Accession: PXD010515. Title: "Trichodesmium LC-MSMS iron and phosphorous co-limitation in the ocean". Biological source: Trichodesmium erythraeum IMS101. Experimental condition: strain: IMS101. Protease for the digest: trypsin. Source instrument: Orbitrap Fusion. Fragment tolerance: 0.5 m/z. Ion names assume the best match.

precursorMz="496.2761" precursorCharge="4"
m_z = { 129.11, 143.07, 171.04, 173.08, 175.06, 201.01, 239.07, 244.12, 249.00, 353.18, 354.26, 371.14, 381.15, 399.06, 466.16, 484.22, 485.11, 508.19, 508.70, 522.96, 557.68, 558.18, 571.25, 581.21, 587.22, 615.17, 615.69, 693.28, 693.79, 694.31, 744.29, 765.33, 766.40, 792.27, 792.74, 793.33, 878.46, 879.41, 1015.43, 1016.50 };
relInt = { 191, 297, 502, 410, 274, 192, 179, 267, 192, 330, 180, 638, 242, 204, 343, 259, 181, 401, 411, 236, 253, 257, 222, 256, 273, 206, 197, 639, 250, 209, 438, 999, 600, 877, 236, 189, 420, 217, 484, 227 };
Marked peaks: 143.07 is a2, 171.04 is b2, 175.06 is y1, 353.18 is y3-H2O, 371.14 is y3, 381.15 is b4-H2O, 399.06 is b4, 466.16 is y4-H2O, 484.22 is y4, 508.70 is y9++, 558.18 is y10++, 571.25 is y5, 615.17 is y11++, 693.28 is y13++, 744.29 is y14++, 765.33 is y7, 766.40 is y7 isotope, 792.27 is y15++, 878.46 is y8, 879.41 is y8 isotope, 1015.43 is y9, 1016.50 is y9 isotope
Peptide matches: {"LGIDPTGVDVHLGHSIPVR": "very strong"}
Precursor mass error: +0.4 ppm
Explained intensity: 68%
Backbone bonds with an ion: 13 of 18
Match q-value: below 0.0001
Neutral mass: 1981.075 Da
Order not shown by the fragments: L1-G2, I3-D4, G7-V8, G13-H14, P17-V18